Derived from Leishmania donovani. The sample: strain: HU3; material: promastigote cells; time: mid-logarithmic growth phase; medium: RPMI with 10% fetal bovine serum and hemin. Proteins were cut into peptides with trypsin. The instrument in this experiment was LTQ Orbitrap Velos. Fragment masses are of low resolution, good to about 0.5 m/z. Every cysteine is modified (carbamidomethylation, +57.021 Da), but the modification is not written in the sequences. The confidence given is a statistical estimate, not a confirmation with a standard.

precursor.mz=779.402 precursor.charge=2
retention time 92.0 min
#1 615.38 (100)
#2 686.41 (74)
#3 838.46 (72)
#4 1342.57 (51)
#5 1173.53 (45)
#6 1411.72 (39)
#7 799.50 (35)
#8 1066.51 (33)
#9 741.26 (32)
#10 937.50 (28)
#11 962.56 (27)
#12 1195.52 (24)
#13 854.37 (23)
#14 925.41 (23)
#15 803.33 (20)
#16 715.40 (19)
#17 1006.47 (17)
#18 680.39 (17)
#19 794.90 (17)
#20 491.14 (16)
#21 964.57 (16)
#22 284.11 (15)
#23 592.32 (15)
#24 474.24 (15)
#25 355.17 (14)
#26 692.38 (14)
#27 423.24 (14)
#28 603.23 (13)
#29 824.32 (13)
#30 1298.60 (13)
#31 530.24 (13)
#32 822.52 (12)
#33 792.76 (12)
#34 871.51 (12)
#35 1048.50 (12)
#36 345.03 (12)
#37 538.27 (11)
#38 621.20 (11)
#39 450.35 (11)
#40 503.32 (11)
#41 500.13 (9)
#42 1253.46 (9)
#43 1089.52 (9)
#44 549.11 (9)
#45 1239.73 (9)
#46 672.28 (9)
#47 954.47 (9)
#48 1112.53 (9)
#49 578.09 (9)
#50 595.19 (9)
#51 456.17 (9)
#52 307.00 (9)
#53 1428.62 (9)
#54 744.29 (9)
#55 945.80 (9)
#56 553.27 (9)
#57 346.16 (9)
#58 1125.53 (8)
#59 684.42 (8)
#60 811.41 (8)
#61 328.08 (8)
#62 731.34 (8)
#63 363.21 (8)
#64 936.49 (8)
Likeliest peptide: SKFEEVASQEYLK
Confidence: 0.99
Monoisotopic mass: 1556.7722 Da; Bond coverage: 10 of 12; Residues whose order the peaks leave open: S1-K2, A7-S8
Ion assignments:
* 838.46 = y7
* 1342.57 = y11
* 1411.72 = b12
* 1066.51 = y9
* 937.50 = y8
* 1195.52 = y10
* 1006.47 = b9
* 680.39 = y5
* 474.24 = b4-H2O
* 692.38 = a6
* 423.24 = y3
* 603.23 = b5-H2O
* 1298.60 = b11
* 1048.50 = y9-H2O
* 621.20 = b5
* 363.21 = b3